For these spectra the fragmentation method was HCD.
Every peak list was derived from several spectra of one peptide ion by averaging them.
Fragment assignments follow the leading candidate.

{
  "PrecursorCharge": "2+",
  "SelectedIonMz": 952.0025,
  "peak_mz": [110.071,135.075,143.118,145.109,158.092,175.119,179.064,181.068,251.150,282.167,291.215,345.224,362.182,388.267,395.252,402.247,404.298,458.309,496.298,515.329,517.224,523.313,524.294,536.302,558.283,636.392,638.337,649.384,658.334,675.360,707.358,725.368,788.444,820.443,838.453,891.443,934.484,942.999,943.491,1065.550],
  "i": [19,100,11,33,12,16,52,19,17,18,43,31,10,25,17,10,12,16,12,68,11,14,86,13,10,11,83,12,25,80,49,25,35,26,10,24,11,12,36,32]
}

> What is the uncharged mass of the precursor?
From (m/z − 1.00728) × 2 we get 1901.990 Da.

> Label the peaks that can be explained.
{"175.119": "y1 +R", "345.224": "y3 +GL", "458.309": "y4 +L", "515.329": "y5 +G", "675.360": "y6 +C[Carbamidomethyl]", "788.444": "y7 +I", "1065.550": "y9 +NY", "282.167": "b1 +[iTRAQ4plex]-H", "395.252": "b2 +L", "524.294": "b3 +E", "638.337": "b4 +N", "725.368": "b5 +S", "838.453": "b6 +L", "558.283": "b8^2 +NY", "158.092": "y1-NH3", "658.334": "y6-NH3", "707.358": "b5-H2O", "820.443": "b6-H2O", "934.484": "b7-H2O", "496.298": "a3", "942.999": "p-H2O^2", "943.491": "p-NH3^2", "110.071": "Imm-H", "145.109": "tag ion"}

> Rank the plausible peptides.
{"[iTRAQ4plex]-HLENSLNYIC[Carbamidomethyl]GLGLR": "confident"}

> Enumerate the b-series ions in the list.
b1, b2, b3, b4, b5, b6 and b8.